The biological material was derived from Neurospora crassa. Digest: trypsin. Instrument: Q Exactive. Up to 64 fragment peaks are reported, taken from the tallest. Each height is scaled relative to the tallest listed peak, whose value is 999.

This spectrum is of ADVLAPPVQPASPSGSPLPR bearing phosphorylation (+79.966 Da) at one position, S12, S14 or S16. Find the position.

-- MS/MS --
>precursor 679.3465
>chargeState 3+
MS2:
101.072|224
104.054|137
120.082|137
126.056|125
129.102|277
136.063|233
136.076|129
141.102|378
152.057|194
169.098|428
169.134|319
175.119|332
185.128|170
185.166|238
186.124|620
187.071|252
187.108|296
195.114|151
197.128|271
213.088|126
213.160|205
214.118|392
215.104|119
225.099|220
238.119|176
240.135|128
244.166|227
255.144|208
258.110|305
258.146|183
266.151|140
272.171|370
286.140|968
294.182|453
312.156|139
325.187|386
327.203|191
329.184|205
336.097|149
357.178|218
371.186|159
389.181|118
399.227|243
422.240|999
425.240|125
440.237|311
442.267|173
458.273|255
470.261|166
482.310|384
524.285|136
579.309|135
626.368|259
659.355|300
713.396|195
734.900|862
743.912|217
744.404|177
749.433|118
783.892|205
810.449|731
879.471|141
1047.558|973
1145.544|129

S12 bears the modification, and the peptide is ADVLAPPVQPAS[+79.9663]PSGSPLPR. The ions y7 at 713.396 and y8 at 810.449 fit S12 and not S14. Fits S12, not S16: y6 at 626.368, y7 at 713.396 and y8 at 810.449.

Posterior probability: 99%
Assigned peaks: int PPVQ = 422.24, y11-H3PO4 = 1047.56, b3 = 286.14, y15-H3PO4^2 = 734.90, y8 = 810.45, int PPV = 294.18, int PVQ = 325.19, y4 = 482.31, y2 = 272.17, y1 = 175.12, y9-H3PO4^2 = 440.24, y6 = 626.37, b2 = 187.07, b4 = 399.23, Q immonium = 101.07, y2-NH3 = 255.14, y15^2 = 783.89, y7 = 713.40, a3 = 258.15, a5 = 442.27, b5 = 470.26, int PAS[+79.9663] = 336.10, y9-H3PO4 = 879.47, int APP = 266.15, y11-H3PO4^2 = 524.29, y11 = 1145.54